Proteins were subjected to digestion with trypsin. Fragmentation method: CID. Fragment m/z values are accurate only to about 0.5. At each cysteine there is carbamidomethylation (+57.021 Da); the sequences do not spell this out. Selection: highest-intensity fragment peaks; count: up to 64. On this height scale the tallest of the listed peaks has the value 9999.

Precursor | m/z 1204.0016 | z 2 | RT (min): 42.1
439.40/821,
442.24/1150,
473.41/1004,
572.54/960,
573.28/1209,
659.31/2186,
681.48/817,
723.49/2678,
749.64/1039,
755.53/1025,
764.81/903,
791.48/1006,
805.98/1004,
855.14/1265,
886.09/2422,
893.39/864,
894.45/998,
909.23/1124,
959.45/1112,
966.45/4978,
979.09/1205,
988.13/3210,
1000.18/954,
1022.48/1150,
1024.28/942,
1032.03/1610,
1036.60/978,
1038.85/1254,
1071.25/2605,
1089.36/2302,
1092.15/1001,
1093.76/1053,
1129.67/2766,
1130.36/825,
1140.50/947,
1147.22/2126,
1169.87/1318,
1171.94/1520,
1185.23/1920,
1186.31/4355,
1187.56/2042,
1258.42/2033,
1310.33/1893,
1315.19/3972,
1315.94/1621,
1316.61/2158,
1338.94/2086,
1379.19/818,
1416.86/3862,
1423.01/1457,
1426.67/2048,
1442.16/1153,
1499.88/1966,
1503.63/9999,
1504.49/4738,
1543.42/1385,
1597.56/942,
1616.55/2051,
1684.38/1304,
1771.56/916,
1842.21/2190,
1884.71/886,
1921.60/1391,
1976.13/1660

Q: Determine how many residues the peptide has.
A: It has 21 residues.

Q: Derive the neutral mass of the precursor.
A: 2405.989 Da, found by subtracting 1.00728 from the m/z and multiplying the difference by 2.

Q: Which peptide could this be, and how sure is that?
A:
1) MVDSPCTLSTGEYGWSANM(+15.99)ER, probability 99%

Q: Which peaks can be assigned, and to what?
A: 723.49: y6 | 909.23: y7 | 966.45: y8 | 1258.42: y10 | 1315.19: y11 | 1416.86: y12 | 1503.63: y13 | 1616.55: y14 | 988.13: y17 2+ | 791.48: b7 | 1771.56: b16 | 1129.67: y9 or y20-H2O 2+ | 1504.49: y13 isotope

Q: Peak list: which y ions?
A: y6, y7, y8, y10, y11, y12, y13, y14 and y17.

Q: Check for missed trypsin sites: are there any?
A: Zero missed sites.

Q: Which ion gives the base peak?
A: The signal at m/z 1503.63 is annotated y13: the last 13 residues (STGEYGWSANMER), charge 1+.